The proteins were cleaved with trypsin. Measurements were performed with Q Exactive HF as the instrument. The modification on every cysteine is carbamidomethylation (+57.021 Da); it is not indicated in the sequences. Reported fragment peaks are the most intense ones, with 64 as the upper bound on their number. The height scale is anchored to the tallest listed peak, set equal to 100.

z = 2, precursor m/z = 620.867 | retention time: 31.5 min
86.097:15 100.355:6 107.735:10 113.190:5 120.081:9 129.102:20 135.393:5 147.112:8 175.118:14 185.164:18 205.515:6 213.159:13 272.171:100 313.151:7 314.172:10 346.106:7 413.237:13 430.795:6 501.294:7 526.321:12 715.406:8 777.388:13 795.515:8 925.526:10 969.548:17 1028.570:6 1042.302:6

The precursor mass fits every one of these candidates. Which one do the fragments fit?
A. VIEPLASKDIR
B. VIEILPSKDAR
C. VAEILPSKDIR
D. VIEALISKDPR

D
Number of matched b and y ions: 3 for A, 3 for B, 4 for C and 7 for D.

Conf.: 0.99
Peak identities: y1 = 175.118; y2 = 272.171; y6 = 715.406; y9 = 1028.570; b2 = 213.159; b4 = 413.237; b5 = 526.321; a2 = 185.164; int(IEA) = 314.172; imm L/I = 86.097